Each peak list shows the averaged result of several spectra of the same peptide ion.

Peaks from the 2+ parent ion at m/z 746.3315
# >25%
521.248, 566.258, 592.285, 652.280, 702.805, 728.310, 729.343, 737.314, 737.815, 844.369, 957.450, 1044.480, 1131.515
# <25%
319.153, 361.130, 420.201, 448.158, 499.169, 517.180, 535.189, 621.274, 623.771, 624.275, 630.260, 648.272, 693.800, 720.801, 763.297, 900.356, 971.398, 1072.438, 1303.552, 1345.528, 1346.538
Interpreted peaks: [(319.153, "y3"), (361.130, "b4"), (420.201, "y4"), (448.158, "b5"), (517.180, "b6-H2O"), (521.248, "y5"), (535.189, "b6"), (566.258, "y11^2"), (592.285, "y6"), (623.771, "y12^2"), (624.275, "y12^2 iso1"), (630.260, "b7-H2O"), (648.272, "b7"), (652.280, "y13^2"), (693.800, "y14-H2O^2"), (702.805, "y14^2"), (729.343, "y7"), (737.314, "parent-H2O^2"), (737.815, "parent-H2O^2 iso1"), (763.297, "b8"), (844.369, "y8"), (900.356, "b9"), (957.450, "y9"), (971.398, "b10"), (1044.480, "y10"), (1072.438, "b11"), (1131.515, "y11"), (1303.552, "y13"), (1345.528, "b14"), (1346.538, "b14 iso1")]
First choice: STGDSSIDHATTGDK (99%)
Elemental formula: C58H94N18O28 | Intensity explained: 94% | Bonds covered: 13 of 14

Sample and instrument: The sample was taken from Zea mays. The technique used to fragment the peptides was CID.